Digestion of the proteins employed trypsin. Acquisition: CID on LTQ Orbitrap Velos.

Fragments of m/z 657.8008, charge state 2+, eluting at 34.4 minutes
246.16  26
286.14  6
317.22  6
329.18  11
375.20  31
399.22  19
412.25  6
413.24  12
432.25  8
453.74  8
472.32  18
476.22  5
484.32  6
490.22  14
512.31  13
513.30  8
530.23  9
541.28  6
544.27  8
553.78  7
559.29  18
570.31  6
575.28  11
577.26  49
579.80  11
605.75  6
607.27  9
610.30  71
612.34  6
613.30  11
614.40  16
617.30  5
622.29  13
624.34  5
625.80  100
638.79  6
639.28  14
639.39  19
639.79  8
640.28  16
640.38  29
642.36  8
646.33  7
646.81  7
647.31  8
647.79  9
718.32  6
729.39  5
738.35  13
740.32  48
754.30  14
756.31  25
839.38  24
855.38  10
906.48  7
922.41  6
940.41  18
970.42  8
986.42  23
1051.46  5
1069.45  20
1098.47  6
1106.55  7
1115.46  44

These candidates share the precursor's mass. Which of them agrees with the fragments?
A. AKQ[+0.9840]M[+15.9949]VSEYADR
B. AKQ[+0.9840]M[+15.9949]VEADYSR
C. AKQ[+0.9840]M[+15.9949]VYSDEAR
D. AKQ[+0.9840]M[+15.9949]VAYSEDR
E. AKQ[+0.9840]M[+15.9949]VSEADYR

Choice C (AKQ[+0.9840]M[+15.9949]VYSDEAR).

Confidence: 0.99
Explained peaks:
- y2, 246.16
- y3, 375.20
- y4, 490.22
- y5, 577.26
- y6, 740.32
- y7, 839.38
- y8, 986.42
- y9, 1115.46
- y10(2+), 622.29
- b3, 329.18
- b4, 476.22
- b5, 575.28
- b6, 738.35
- b8, 940.41
- b9, 1069.45
- y9-CH4SO, 1051.46
- prec-CH4SO(2+), 625.80